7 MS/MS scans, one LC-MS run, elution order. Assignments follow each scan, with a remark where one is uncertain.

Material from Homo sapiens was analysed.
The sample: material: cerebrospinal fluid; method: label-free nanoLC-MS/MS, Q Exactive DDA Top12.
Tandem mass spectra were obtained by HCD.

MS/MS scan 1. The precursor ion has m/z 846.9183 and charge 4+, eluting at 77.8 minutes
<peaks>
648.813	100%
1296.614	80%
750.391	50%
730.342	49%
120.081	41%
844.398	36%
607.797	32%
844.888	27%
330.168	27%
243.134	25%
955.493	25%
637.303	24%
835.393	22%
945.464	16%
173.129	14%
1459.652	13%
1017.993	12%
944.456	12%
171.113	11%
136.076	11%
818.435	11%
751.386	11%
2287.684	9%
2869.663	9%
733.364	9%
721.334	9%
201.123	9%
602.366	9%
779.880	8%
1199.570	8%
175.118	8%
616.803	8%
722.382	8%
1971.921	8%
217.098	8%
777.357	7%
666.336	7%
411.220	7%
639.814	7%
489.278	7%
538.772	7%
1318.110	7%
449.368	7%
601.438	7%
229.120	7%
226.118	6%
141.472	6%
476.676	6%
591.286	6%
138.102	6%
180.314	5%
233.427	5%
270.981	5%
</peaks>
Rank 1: LGANGSHIPQTSSVFSIEVYPEDHSELQSVR isolated at M+1
Probability: 90%
Also possible: n/a
Modifications: none
Molecular formula: C147H227N41O51
Calculated mass: 3382.6430 Da
Bonds covered: 16 of 30
Protein match: Dystroglycan 1 (DAG1, Q14118)
Measured neutral mass: 3383.644 Da (M+1 peak)
Residues whose order the peaks leave open: L1-G2, A3-H7, P9-T11, S12-V14, S16-I17, E22-D23, S25-E26, Q28-V30
Fragment annotation: y11(2+) (648.813) | y11 (1296.614) | b8 (750.391) | y12(2+) (730.342) | F immonium (120.081) | y14(2+) (844.398) | int. SIE (330.168) | int. IE (243.134) | y8 (955.493) | b7 (637.303) | y14-18(2+) (835.393) | int. SI-28 (173.129) | y17(2+) (1017.993) | y16(2+) (944.456) | b2 (171.113) | Y immonium (136.076) | y7 (818.435) | b8-17 (733.364) | y12-18(2+) (721.334) | int. SI (201.123) | y5 (602.366) | y13(2+) (779.880) | y10 (1199.570) | y1 (175.118) | b13-18(2+) (616.803) | b14-18(2+) (666.336) | y11-18(2+) (639.814) | y4 (489.278) | b11(2+) (538.772) | b25-18(2+) (1318.110) | int. EV (229.120) | int. PQ (226.118) | y10-18(2+) (591.286)

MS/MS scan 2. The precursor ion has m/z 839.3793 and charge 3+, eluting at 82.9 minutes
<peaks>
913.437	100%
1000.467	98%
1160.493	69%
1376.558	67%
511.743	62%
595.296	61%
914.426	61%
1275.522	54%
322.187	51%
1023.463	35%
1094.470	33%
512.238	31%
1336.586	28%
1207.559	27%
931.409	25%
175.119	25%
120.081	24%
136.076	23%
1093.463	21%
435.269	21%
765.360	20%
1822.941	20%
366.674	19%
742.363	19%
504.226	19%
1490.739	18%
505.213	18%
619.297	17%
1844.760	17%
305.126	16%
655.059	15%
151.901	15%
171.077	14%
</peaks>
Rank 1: QQQHLFGSNVTDC[+57.0215]SGNFC[+57.0215]LFR isolated at M+1
Probability: 90%
Also possible: n/a
Modifications: carbamidomethylation on C13 and carbamidomethylation on C18
Molecular formula: C107H159N33O34S2
Calculated mass: 2514.1169 Da
Bonds covered: 10 of 20
Protein match: Serotransferrin (TF, P02787)
Measured neutral mass: 2515.116 Da (M+1 peak)
Residues whose order the peaks leave open: Q1-V10, G15-N16
Fragment annotation: y7 (913.437) | y8 (1000.467) | y9 (1160.493) | y11 (1376.558) | b9-18(2+) (511.743) | y4 (595.296) | y10 (1275.522) | y2 (322.187) | b9-17 (1023.463) | b9-17(2+) (512.238) | y1 (175.119) | F immonium (120.081) | y3 (435.269) | b6-17 (765.360) | y5 (742.363) | b4-18 (504.226) | b4-17 (505.213)

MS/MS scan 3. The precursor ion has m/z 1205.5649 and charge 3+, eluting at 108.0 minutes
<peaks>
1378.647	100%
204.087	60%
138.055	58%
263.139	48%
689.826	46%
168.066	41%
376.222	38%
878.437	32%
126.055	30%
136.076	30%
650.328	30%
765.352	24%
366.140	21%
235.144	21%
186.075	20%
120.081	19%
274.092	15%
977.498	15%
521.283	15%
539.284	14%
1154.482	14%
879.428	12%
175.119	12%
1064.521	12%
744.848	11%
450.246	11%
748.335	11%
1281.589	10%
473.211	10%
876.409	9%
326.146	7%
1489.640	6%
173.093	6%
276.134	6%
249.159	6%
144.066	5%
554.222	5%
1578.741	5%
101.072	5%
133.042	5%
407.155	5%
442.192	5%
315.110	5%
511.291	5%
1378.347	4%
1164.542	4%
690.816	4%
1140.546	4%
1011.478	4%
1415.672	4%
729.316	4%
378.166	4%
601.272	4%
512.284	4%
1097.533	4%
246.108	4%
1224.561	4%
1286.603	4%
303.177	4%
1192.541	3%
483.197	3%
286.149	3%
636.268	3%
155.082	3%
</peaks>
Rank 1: YVLYPNNFQFQYDVSSAAQPGC[+57.0215]SVLDEAFQR isolated at M+1
Probability: 75%
Also possible: YVLYPNNFQ[+0.9840]FQYDVSSAAQPGC[+57.0215]SVLDEAFQR (prob. 10%)
Protein match: Beta-hexosaminidase subunit alpha (HEXA, P06865)
Measured neutral mass: 3613.673 Da (M+1 peak)
Fragment annotation for the leading candidate: y12 (1378.647) | b2 (263.139) | y12(2+) (689.826) | b3 (376.222) | y7 (878.437) | Y immonium (136.076) | y5 (650.328) | y6 (765.352) | a2 (235.144) | F immonium (120.081) | y8 (977.498) | y4 (521.283) | b4 (539.284) | y1 (175.119) | y9 (1064.521) | y13-18(2+) (744.848) | y3 (450.246) | y6-17 (748.335) | y11 (1281.589) | int. PNNF (473.211) | int. PNN (326.146) | int. FQ (276.134) | int. FQYD (554.222) | Q immonium (101.072) | C(cam) immonium (133.042) | int. QYD (407.155) | int. PGC[+57.0215] (315.110) | a4 (511.291) | y21(2+) (1164.542) | b8 (1011.478) | int. YDV (378.166) | int. PNNFQ (601.272) | int. SSA (246.108) | y10 (1224.561) | b10 (1286.603) | y2 (303.177) | y2-17 (286.149) | int. PG (155.082)

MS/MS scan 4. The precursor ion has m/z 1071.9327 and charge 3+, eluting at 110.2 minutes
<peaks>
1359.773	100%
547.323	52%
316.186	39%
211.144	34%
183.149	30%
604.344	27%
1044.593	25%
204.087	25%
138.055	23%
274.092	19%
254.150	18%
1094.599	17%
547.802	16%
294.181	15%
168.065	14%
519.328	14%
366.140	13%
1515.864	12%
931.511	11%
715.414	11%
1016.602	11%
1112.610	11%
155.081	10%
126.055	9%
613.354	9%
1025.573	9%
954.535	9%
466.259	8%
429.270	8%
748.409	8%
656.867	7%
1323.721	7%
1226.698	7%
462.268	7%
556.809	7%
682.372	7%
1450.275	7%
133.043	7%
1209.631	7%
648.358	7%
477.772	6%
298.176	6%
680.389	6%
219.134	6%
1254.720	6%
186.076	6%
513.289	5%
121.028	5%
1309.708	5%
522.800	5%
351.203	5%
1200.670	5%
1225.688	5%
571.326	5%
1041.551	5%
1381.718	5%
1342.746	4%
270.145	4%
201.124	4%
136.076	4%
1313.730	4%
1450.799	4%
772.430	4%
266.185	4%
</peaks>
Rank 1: PGVPPVPAPAAASLSC[+57.0215]LLGVPGGPRPQLQLPLS
Probability: 90%
Also possible: n/a
Modifications: carbamidomethylation on C16
Molecular formula: C146H241N39O40S
Calculated mass: 3212.7744 Da
Bonds covered: 14 of 32
Protein match: Putative transmembrane protein INAFM1 (INAFM1, C9JVW0)
Measured neutral mass: 3212.776 Da
Residues whose order the peaks leave open: P1-G2, P5-V6, P7-A8, P9-A11, S15-L18, G19-V20, P21-Q29, L32-S33
Fragment annotation: y13 (1359.773) | b6 (547.323) | y3 (316.186) | int. LP (211.144) | int. LP-28 (183.149) | b3 (254.150) | b13-18 (1094.599) | int. VPP (294.181) | a6 (519.328) | y15 (1515.864) | b8 (715.414) | b13 (1112.610) | b2 (155.081) | b12 (1025.573) | b11 (954.535) | y4 (429.270) | b14 M+1 (1226.698) | int. PPVPA (462.268) | C(cam) immonium (133.043) | y3-18 (298.176) | y13(2+) (680.389) | y2 (219.134) | b4 (351.203) | b14 (1225.688) | y13-17 (1342.746) | y2-18 (201.124)

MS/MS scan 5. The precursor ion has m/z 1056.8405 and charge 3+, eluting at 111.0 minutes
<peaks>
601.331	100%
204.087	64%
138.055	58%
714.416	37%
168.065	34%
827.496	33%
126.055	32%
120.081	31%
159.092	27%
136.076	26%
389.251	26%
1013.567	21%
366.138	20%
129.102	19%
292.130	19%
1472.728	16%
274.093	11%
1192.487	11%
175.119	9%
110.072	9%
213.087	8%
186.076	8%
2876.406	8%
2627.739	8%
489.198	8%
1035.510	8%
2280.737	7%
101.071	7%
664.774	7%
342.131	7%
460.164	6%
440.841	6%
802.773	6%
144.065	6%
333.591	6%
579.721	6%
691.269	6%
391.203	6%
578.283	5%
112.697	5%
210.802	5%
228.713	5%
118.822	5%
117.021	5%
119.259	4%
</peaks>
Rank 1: SDPDEFSSDVLLYQVNC[+57.0215]NAWLLPDLTR isolated at M+1
Probability: 90%
Also possible: n/a
Modifications: carbamidomethylation on C17
Molecular formula: C140H211N35O47S
Calculated mass: 3166.4917 Da
Bonds covered: 8 of 26
Protein match: Multiple epidermal growth factor-like domains protein 8 (MEGF8, Q7Z7M0)
Measured neutral mass: 3167.500 Da (M+1 peak)
Residues whose order the peaks leave open: S1-L11, L12-V15, N16-A19, P23-D24, L25-T26
Fragment annotation: y5 (601.331) | y6 (714.416) | y7 (827.496) | F immonium (120.081) | W immonium (159.092) | Y immonium (136.076) | y3 (389.251) | y8 (1013.567) | int. YQ (292.130) | y12 (1472.728) | b11 (1192.487) | y1 (175.119) | int. DP (213.087) | int. PDEF (489.198) | Q immonium (101.071) | int. PDE (342.131) | int. NC[+57.0215]NA (460.164)

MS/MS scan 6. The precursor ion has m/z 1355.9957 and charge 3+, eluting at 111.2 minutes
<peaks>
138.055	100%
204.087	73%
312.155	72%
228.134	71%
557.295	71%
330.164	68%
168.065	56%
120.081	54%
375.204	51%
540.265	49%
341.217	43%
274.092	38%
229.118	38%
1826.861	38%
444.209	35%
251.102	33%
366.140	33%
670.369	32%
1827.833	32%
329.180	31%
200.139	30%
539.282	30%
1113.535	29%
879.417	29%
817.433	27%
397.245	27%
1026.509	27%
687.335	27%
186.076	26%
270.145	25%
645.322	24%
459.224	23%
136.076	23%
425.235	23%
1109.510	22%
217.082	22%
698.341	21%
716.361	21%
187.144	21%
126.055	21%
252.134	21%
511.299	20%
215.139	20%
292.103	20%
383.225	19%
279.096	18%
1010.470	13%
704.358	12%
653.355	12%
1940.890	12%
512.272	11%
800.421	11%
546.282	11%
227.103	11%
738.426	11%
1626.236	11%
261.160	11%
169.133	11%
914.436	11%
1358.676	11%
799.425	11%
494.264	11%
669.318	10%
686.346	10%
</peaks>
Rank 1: IDTINLFPATLFDAYMVAQNPGEWMLSC[+57.0215]QNLNHLK isolated at M+1
Probability: 90%
Also possible: n/a
Modifications: carbamidomethylation on C28
Molecular formula: C183H278N46O53S3
Calculated mass: 4063.9635 Da
Bonds covered: 11 of 34
Protein match: Ceruloplasmin (CP, P00450)
Measured neutral mass: 4064.965 Da (M+1 peak)
Residues whose order the peaks leave open: I1-D2, I4-N5, P8-Q19, P21-L26, C28-Q29, N30-L31, N32-K35
Fragment annotation: b3-18 (312.155) | b5 (557.295) | b3 (330.164) | F immonium (120.081) | int. NLF (375.204) | b5-17 (540.265) | int. INL (341.217) | b2 (229.118) | y15 (1826.861) | int. DTIN (444.209) | b6 (670.369) | int. TIN (329.180) | b5-18 (539.282) | y9 (1113.535) | b7 (817.433) | y8 (1026.509) | int. PAT (270.145) | int. PATLFD (645.322) | Y immonium (136.076) | b4-18 (425.235) | int. PAT-18 (252.134) | y4 (511.299) | int. PATL (383.225) | b6-17 (653.355) | y16 (1940.890) | b7-17 (800.421) | y6 (738.426) | b7-18 (799.425) | y4-17 (494.264)

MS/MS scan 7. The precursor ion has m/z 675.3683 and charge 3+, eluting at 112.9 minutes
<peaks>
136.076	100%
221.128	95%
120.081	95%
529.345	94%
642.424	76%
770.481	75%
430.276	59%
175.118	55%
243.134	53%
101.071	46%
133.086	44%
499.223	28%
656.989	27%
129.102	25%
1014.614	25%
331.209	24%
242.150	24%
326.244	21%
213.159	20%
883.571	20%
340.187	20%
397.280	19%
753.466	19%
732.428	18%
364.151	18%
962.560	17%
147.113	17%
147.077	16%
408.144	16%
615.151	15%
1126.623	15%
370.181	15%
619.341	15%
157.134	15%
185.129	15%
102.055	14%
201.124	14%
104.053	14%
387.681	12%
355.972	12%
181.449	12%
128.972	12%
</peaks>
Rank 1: TFDYELLQMLQIVVGVR
Probability: 99%
Also possible: n/a
Modifications: none
Molecular formula: C93H150N22O26S
Calculated mass: 2023.0812 Da
Bonds covered: 9 of 16
Protein match: Protocadherin gamma-C5 (PCDHGC5, Q9Y5F6)
Measured neutral mass: 2023.083 Da
Residues whose order the peaks leave open: T1-D3, Y4-Q8, G15-V16
Fragment annotation: Y immonium (136.076) | a2 (221.128) | F immonium (120.081) | y5 (529.345) | y6 (642.424) | y7 (770.481) | y4 (430.276) | y1 (175.118) | int. EL (243.134) | Q immonium (101.071) | y9 (1014.614) | y3 (331.209) | int. LQ (242.150) | int. IV (213.159) | y8 (883.571) | y7-17 (753.466) | b3 (364.151) | E immonium (102.055) | M immonium (104.053)